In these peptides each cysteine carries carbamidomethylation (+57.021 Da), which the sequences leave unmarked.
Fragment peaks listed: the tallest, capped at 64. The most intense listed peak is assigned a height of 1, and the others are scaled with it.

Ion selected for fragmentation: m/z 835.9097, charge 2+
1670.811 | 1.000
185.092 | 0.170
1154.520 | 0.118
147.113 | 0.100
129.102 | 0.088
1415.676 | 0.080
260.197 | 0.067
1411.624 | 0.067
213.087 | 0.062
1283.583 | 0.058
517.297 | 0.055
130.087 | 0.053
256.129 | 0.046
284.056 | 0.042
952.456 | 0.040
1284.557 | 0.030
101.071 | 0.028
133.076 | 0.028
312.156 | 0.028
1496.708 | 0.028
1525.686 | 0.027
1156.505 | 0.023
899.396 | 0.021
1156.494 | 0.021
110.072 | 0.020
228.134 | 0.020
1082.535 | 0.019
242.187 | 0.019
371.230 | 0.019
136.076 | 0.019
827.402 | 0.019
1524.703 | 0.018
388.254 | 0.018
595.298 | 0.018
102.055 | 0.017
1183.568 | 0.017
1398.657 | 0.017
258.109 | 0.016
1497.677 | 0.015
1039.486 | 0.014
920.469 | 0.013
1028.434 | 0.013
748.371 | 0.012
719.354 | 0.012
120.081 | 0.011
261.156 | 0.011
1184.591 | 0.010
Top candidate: (ac)-AAAPERQWSDEQLK
Confidence: 99%
PTMs: acetylation on the N-terminus | Elemental formula: C72H111N21O25 | Bonds covered: 9 of 13 | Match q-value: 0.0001 | Taxon: Danio rerio
Assigned peaks: 1670.811 [p], 185.092 [b2], 1154.520 [b10], 147.113 [y1], 129.102 [y1-H2O], 1415.676 [y11], 260.197 [y2], 1411.624 [b12], 517.297 [y4], 130.087 [y1-NH3], 256.129 [b3], 952.456 [b8], 101.071 [Q immonium], 1496.708 [a13], 228.134 [a3], 242.187 [y2-H2O], 371.230 [y3-NH3], 827.402 [p-NH3²⁺], 1524.703 [b13], 388.254 [y3], 595.298 [y9²⁺], 102.055 [E immonium], 1398.657 [y11-NH3], 1039.486 [b9], 748.371 [b7-H2O], 719.354 [y6]

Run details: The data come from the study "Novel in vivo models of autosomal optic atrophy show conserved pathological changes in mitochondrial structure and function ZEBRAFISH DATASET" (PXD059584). Taxon: Danio rerio. The sample: material: larval heads. Cleavage enzyme: trypsin. Instrument of acquisition: Q Exactive. Fragment m/z values are singly charged equivalents where a charge could be assigned, and as recorded otherwise.